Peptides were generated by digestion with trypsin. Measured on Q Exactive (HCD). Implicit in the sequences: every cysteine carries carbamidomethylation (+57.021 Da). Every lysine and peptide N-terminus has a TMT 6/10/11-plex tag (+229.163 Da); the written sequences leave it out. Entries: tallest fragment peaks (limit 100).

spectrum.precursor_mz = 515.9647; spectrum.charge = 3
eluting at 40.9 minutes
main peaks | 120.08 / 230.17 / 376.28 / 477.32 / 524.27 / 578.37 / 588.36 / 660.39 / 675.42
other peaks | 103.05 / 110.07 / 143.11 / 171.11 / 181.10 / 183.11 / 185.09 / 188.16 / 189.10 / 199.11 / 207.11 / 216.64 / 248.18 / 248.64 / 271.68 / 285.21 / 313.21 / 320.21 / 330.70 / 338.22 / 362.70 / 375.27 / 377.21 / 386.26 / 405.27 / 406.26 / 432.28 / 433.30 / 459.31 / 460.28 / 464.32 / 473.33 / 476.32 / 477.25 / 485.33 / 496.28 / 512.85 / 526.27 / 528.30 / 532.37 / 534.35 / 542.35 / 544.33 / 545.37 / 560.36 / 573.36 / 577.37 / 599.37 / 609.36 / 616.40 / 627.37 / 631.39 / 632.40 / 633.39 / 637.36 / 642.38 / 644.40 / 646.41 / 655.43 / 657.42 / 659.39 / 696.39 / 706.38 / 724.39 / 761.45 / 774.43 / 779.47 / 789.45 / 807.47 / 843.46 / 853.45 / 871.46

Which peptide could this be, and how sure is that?
* M[Oxidation]FLSFPTTK, 99%

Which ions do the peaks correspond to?
120.08 [F immonium] | 171.11 [int(PT-CO)] | 181.10 [int(PT-H2O)] | 199.11 [int(PT)] | 230.17 [cleaved tag] | 338.22 [y_4++] | 376.28 [y_1+] | 377.21 [b_1+] | 459.31 [y_2-H2O+] | 460.28 [b_2-CH4SO+] | 477.32 [y_2+] | 496.28 [a_2+] | 524.27 [b_2+] | 560.36 [y_3-H2O+] | 573.36 [b_3-CH4SO+] | 578.37 [y_3+] | 637.36 [b_3+] | 657.42 [y_4-H2O+] | 660.39 [b_4-CH4SO+] | 675.42 [y_4+] | 696.39 [a_4+] | 706.38 [b_4-H2O+] | 724.39 [b_4+] | 807.47 [b_5-CH4SO+] | 843.46 [a_5+] | 853.45 [b_5-H2O+] | 871.46 [b_5+]

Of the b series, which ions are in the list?
b1, b2, b3, b4 and b5.

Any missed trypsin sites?
It has none.

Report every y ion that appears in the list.
y1, y2, y3 and y4.